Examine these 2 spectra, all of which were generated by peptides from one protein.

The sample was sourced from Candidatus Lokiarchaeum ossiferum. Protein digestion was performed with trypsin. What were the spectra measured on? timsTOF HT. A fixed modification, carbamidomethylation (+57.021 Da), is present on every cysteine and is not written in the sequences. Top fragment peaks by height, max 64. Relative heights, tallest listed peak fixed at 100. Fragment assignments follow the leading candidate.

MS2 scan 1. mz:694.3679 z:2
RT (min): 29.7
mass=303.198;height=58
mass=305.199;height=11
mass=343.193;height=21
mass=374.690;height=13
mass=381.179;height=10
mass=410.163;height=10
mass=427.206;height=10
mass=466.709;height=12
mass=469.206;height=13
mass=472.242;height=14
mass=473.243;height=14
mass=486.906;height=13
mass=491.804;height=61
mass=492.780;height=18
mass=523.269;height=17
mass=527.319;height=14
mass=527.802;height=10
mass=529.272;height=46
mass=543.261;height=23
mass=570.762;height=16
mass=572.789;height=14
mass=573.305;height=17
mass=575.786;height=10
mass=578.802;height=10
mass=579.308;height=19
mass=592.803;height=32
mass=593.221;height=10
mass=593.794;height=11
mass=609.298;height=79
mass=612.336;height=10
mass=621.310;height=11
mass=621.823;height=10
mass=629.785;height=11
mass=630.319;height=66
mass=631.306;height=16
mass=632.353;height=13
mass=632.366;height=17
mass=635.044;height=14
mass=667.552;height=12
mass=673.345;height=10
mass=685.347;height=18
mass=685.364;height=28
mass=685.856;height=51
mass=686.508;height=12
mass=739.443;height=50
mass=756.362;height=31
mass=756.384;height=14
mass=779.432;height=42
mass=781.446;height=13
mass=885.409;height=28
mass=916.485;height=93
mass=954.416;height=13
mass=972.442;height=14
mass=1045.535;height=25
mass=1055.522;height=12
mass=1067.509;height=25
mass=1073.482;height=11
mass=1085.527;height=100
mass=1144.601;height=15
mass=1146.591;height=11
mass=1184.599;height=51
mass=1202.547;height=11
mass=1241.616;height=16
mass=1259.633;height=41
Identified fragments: 303.20 y3+; 632.37 y6+; 779.43 y7+; 916.49 y8+; 1045.54 y9+; 523.27 y9++; 1144.60 y10+; 1259.63 y11+; 630.32 y11++; 343.19 b3+; 472.24 b4+; 609.30 b5+; 756.36 b6+; 885.41 b7+; 972.44 b8+; 1085.53 b9+; 543.26 b9++; 1184.60 b10+; 592.80 b10++; 1241.62 b11+; 621.31 b11++; 954.42 b8-H2O+; 1067.51 b9-H2O+; 685.36 p-H2O++; 685.86 p-NH3++
Plausible peptides: {"KDVEHFESIVGK": 0.99}

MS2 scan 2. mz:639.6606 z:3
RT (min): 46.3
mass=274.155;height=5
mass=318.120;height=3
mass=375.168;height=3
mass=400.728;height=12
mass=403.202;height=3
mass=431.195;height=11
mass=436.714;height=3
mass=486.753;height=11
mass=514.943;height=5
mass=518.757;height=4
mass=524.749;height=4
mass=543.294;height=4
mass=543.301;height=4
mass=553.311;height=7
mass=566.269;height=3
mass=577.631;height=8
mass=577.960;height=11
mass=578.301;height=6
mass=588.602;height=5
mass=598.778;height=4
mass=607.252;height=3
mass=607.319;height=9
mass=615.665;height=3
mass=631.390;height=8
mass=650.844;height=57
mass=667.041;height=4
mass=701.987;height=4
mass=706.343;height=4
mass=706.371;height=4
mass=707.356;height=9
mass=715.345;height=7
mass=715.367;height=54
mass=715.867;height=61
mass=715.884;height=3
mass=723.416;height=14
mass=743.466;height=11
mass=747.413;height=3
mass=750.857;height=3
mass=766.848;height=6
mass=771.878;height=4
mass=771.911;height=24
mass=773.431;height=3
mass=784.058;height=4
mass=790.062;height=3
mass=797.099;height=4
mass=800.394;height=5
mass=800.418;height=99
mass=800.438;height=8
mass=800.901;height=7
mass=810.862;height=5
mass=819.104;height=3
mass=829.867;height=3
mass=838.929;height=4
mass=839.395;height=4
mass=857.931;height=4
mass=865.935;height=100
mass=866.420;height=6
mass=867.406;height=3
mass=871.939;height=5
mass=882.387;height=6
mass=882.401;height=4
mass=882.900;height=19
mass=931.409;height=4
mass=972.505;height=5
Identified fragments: 400.73 y6++; 972.51 y8+; 486.75 y8++; 543.30 y9++; 607.32 y10++; 650.84 y11++; 715.37 y12++; 771.91 y13++; 800.42 y14++; 865.94 y15++; 577.63 y15+++; 375.17 b4+; 871.94 b16++; 706.37 y12-H2O++; 431.20 internal MGLE; 577.96 y15+++ M+1; 715.87 y12++ M+1
Plausible peptides: {"SVMGLESQIGDCIVRPR": 0.99}

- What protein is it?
  FAD-binding PCMH-type domain-containing protein (NEF87_004856, A0ABY6I174).

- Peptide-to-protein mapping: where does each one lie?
  KDVEHFESIVGK (9-20), SVMGLESQIGDCIVRPR (37-53).

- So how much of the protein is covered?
  6% of the sequence (29 out of 495 residues).